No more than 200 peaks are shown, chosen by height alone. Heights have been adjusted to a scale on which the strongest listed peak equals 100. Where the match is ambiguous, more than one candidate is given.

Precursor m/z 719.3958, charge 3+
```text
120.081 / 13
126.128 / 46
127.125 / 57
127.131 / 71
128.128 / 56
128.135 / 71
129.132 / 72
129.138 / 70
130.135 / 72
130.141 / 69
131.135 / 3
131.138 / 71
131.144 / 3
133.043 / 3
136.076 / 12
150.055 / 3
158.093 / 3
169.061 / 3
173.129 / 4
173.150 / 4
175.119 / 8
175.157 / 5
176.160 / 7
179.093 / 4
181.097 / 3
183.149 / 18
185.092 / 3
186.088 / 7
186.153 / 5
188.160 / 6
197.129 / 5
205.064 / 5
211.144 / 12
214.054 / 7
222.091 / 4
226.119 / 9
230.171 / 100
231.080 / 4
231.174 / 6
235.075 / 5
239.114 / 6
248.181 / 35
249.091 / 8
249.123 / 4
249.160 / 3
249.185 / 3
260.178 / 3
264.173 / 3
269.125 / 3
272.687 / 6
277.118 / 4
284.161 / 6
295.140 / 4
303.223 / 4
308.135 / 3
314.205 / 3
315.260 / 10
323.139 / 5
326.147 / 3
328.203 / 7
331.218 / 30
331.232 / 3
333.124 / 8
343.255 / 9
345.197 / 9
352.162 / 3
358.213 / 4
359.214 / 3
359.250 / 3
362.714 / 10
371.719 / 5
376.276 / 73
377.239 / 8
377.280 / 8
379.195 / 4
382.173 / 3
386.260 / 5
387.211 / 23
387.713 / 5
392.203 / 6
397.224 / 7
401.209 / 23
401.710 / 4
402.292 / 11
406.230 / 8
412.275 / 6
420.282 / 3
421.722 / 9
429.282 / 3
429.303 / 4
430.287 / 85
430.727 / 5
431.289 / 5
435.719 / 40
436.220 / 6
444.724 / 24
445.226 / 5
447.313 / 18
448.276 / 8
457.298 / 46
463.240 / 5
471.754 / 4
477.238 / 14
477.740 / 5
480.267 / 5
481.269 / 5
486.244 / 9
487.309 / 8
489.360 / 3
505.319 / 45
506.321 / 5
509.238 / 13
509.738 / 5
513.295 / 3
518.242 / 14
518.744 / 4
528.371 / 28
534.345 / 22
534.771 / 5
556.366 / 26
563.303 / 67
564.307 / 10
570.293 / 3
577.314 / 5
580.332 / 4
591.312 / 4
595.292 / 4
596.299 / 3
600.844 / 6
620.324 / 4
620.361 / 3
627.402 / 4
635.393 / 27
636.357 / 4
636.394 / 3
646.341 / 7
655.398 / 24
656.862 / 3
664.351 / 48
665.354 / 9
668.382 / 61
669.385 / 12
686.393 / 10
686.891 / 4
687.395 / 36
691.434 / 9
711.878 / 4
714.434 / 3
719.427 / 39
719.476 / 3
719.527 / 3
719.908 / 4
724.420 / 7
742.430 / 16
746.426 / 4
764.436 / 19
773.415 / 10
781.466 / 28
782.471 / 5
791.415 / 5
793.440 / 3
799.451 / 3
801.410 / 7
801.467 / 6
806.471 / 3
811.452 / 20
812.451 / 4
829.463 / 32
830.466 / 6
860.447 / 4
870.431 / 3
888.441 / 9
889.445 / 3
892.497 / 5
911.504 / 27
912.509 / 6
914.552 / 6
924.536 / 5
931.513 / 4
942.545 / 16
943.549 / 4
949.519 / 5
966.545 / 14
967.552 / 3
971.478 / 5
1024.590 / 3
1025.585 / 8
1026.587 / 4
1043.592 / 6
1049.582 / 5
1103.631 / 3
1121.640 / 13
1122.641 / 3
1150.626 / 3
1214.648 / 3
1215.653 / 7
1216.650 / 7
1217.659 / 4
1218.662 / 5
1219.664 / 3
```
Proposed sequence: (+229.16)-TVPQSSLTM(+15.99)GQLYEK(+229.16) (almost certain)
Mods: a TMT 6/10/11-plex tag on the N-terminus, oxidation on M9 and a TMT 6/10/11-plex tag on K15; Elemental formula: C89[13C]8H160N20[15N]2O30S; Calculated monoisotopic mass: 2155.1601 Da; Error: +2.6 ppm; Protein match: Gamma-aminobutyric acid receptor-associated protein-like 2 (Gabarapl2, P60521); Location: 83-97; Taxon: Mus musculus; Observed mass: 2155.166 Da; Stretches of unproven order: P3-Q4, G10-Q11
Ions assigned:
  376.276 y1
  505.319 y2
  668.382 y3
  781.466 y4
  966.545 y6
  331.218 b1
  430.287 b2
  655.398 b4
  742.430 b5
  829.463 b6
  942.545 b7
  1043.592 b8
  359.250 y1-NH3
  487.309 y2-H2O
  764.436 y4-NH3
  892.497 y5-NH3
  949.519 y6-NH3
  1049.582 y7-CH4SO
  1150.626 y8-CH4SO
  412.275 b2-H2O
  724.420 b5-H2O
  811.452 b6-H2O
  924.536 b7-H2O
  1025.585 b8-H2O
  303.223 a1
  402.292 a2
  627.402 a4
  714.434 a5
  801.467 a6
  914.552 a7
  333.124 internal-M(+15.99)GQ
  136.076 Imm-Y
  230.171 intact tag
  126.128 reporter ion
  127.125 reporter ion
  127.131 reporter ion
  128.128 reporter ion
  128.135 reporter ion
  129.132 reporter ion
  129.138 reporter ion
  130.135 reporter ion
  130.141 reporter ion
  131.135 reporter ion
  131.138 reporter ion
  131.144 reporter ion
  231.174 intact tag M+1
  377.280 y1 M+1
  431.289 b2 M+1
  506.321 y2 M+1
  669.385 y3 M+1
  782.471 y4 M+1
  812.451 b6-H2O M+1
  830.466 b6 M+1
  943.549 b7 M+1
  967.552 y6 M+1
  1026.587 b8-H2O M+1

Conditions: organism=Mus musculus. Experimental condition: material: spinal cord, Triton X-100 insoluble fraction; extract: 0.5% Triton X-100 insoluble fraction. Enzyme: trypsin. The instrument was Orbitrap Fusion Lumos.